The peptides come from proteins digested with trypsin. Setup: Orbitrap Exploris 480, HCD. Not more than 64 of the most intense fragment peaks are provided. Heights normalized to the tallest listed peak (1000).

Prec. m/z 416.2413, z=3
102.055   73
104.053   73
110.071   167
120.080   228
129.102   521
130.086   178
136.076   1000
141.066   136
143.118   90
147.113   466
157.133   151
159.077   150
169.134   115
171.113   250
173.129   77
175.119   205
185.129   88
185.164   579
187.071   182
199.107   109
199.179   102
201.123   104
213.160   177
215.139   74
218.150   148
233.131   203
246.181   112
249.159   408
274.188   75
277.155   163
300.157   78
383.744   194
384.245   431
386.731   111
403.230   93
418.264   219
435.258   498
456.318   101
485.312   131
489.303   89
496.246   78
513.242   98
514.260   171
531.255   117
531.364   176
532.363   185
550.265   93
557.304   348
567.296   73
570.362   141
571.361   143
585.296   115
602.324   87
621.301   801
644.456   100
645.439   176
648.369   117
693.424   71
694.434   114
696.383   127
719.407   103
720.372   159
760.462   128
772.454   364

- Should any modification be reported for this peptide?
  Modifications to report: none.

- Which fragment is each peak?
  y1 +K 147.113
y4 +DVK 489.303
y7 +PSV 772.454
y7 2+ 386.731
y8 2+ +P 435.258
b2 +YL 277.155
y1-H2O 129.102
y1-NH3 130.086
y5-H2O 570.362
a2 249.159
imm(Y) 136.076

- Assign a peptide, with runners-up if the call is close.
  YLTPPSVDVKK (confidence 0.99)

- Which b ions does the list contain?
  b2.

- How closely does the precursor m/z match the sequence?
  A theoretical m/z of 416.2396 puts the error at +4.1 ppm.